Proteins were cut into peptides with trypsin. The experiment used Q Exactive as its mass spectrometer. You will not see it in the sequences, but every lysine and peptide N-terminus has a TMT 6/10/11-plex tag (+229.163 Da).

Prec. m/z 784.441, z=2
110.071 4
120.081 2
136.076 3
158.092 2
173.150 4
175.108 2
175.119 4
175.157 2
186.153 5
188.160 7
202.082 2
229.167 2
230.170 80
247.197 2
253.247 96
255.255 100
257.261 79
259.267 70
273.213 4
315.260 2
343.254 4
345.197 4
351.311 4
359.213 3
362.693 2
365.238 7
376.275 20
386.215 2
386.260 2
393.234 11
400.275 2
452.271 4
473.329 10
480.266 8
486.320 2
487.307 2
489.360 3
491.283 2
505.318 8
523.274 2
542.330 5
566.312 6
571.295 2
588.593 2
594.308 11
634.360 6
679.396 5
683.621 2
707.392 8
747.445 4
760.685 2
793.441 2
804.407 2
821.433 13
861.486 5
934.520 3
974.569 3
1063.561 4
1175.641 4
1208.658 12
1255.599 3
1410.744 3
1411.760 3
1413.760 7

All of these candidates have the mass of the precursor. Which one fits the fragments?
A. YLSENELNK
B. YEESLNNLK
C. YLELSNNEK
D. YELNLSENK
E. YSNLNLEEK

E. Compare the matched b and y ions: 3 for A, 4 for B, 5 for C, 3 for D and 14 for E.

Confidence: 99%
Peaks accounted for: {"136.076": "Y immonium", "230.170": "cleaved tag", "365.238": "a1", "376.275": "y1", "393.234": "b1", "452.271": "a2", "480.266": "b2", "487.307": "y2-H2O", "505.318": "y2", "566.312": "a3", "594.308": "b3", "634.360": "y3", "679.396": "a4", "707.392": "b4", "747.445": "y4", "793.441": "a5", "804.407": "b5-NH3", "821.433": "b5", "861.486": "y5", "934.520": "b6", "974.569": "y6", "1063.561": "b7", "1175.641": "y8"}